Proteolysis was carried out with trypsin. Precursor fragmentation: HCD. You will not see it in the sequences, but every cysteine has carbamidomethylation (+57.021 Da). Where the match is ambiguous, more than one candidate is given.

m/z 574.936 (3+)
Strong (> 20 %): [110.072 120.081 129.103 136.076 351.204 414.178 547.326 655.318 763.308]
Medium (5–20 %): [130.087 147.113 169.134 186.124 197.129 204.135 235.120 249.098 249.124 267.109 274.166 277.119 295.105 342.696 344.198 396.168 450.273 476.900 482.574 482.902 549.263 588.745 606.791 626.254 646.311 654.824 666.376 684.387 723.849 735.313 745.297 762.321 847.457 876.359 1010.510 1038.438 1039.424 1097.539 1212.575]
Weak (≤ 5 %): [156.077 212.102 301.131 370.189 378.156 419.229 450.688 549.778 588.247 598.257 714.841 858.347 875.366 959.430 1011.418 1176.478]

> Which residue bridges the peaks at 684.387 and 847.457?
It works out to 163.070, which fits tyrosine (Y) (residue mass 163.063).

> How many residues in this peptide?
14 residues.

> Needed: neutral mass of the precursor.
1721.786 Da, calculated as (m/z − 1.00728) × 3.

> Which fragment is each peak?
147.113: y1+ +K; 204.135: y2+ +G; 351.204: y3+ +F; 450.273: y4+ +V; 547.326: y5+ +P; 274.166: y5++; 684.387: y6+ +H; 342.696: y6++; 847.457: y7+ +Y; 1010.510: y8+ +Y; 1097.539: y9+ +S; 1212.575: y10+ +N(+0.98); 606.791: y10++; 655.318: y11++ +P; 723.849: y12++ +H; 482.902: y12+++; 277.119: b2+ +FE; 414.178: b3+ +H; 626.254: b5+ +PN(+0.98); 876.359: b7+ +SY; 1039.424: b8+ +Y; 1176.478: b9+ +H; 588.745: b9++; 129.103: y1-H2O+; 130.087: y1-NH3+; 186.124: y2-H2O+; 646.311: y11-H2O++; 714.841: y12-H2O++; 396.168: b3-H2O+; 858.347: b7-H2O+; 249.124: a2+; 1011.418: a8+; 169.134: int PV-CO; 197.129: int PV; 235.120: int HP; 249.098: int EH-H2O; 267.109: int EH; 301.131: int YH; 344.198: int PVF; 763.308: int PN(+0.98)SYYH; 110.072: imm. H; 120.081: imm. F; 136.076: imm. Y

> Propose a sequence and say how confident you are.
FEHPN(+0.98)SYYHPVFGK
Probability: 99%